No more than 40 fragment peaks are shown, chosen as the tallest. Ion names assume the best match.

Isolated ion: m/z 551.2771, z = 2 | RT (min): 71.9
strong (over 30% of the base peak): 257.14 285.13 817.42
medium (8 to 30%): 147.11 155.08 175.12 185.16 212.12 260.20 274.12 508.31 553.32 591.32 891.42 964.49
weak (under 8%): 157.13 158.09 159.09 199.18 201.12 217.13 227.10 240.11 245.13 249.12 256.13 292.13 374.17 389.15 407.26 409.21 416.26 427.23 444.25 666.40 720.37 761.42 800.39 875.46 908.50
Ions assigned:
| m/z | ion |
|---|---|
| 158.09 | y1-NH3 |
| 175.12 | y1 |
| 217.13 | int. FP-CO |
| 227.10 | int. PE |
| 245.13 | int. FP |
| 257.14 | a2 |
| 285.13 | b2 |
| 374.17 | int. FPE |
| 409.21 | y7++ |
| 427.23 | y4-NH3 |
| 444.25 | y4 |
| 591.32 | y5 |
| 720.37 | y6 |
| 800.39 | y7-NH3 |
| 817.42 | y7 |
| 964.49 | y8 |
Hits: {"HFPEFPATR": "near certain, 99%"}
Calculated monoisotopic mass: 1100.5403 Da; Error: -0.6 ppm; Intensity explained: 61%; Bond coverage: 6 of 8; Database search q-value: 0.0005; Protein match: Coiled-coil domain-containing protein 50 (CCDC50, Q8IVM0); Protein positions: 130-138; Organism: Homo sapiens; Precursor neutral mass: 1100.540 Da

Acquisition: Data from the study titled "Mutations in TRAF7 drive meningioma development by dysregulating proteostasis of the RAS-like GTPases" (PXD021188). The sample comes from Homo sapiens. Conditions of this sample: material: primary meningeal cells; extract: tryptic digest, total proteome. The digesting enzyme was trypsin. Spectrometer: Q Exactive HF.